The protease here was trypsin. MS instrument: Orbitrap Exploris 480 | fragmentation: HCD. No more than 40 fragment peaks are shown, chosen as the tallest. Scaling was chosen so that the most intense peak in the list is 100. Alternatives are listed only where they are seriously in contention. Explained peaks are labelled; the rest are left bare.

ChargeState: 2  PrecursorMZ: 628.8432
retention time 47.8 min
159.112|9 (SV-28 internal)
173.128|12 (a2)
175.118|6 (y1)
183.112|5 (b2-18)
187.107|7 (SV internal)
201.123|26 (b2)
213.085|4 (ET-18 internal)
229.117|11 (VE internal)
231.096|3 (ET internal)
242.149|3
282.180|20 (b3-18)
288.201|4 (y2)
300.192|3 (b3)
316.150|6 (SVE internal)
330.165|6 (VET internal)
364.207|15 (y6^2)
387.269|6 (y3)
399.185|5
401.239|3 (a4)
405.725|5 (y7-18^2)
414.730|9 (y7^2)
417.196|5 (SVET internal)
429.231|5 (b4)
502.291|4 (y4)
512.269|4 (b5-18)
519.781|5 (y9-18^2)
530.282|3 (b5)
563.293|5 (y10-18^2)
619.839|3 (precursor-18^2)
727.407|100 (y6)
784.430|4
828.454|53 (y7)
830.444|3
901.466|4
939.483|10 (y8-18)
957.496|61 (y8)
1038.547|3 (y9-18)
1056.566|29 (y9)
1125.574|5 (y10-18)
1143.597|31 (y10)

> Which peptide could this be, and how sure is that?
* ISVETPQDVLR (99%)

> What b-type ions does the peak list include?
b2, b3, b4 and b5.

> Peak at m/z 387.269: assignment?
m/z 387.269 corresponds to y3, i.e. the last 3 residues (VLR), charge 1+.